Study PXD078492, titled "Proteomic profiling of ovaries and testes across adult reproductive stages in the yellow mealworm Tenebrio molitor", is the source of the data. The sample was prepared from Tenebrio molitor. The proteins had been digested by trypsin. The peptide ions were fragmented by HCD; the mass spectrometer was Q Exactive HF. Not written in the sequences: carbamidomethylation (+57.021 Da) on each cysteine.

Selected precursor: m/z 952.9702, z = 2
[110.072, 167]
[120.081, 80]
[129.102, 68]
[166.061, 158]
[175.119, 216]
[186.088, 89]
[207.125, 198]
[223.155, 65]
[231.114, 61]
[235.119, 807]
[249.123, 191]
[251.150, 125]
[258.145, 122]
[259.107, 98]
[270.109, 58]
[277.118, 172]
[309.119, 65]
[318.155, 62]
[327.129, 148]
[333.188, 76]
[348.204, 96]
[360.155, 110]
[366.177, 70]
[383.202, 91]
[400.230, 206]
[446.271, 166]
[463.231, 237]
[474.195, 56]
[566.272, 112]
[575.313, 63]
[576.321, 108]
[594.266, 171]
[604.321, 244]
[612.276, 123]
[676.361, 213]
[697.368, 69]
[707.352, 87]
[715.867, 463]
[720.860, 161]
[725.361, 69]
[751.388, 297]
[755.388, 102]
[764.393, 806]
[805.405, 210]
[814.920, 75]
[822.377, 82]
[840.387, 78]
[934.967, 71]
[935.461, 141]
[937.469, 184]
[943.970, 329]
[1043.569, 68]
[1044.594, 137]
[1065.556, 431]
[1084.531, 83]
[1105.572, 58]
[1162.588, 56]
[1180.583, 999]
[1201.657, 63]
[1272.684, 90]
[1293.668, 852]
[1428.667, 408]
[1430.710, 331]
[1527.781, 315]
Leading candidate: EFTPHLDIFETELSAR (99%)
Mods: none; Share of listed intensity explained: 70%; Bond coverage: 12 of 15; Neutral mass: 1903.926 Da; Stretches of unproven order: E1-F2, I8-F9, S14-A15
Fragment assignments: {"1180.583": "y10", "1293.668": "y11", "235.119": "int PH", "764.393": "y13++", "715.867": "y12++", "1065.556": "y9", "943.970": "p-H2O++", "1527.781": "y13", "463.231": "int PHLD", "175.119": "y1", "676.361": "y6", "805.405": "y7", "207.125": "int PH-CO", "249.123": "a2", "277.118": "b2", "594.266": "b5-H2O", "110.072": "imm H", "446.271": "y4", "935.461": "b8-H2O", "251.150": "int HL", "612.276": "b5", "360.155": "b3-H2O", "755.388": "y13-H2O++", "259.107": "b2-H2O", "348.204": "int PHL", "707.352": "b6-H2O", "822.377": "b7-H2O", "120.081": "imm F", "840.387": "b7", "333.188": "y3", "814.920": "y14++", "366.177": "int HLD", "725.361": "b6", "697.368": "a6", "223.155": "int HL-CO", "575.313": "y5"}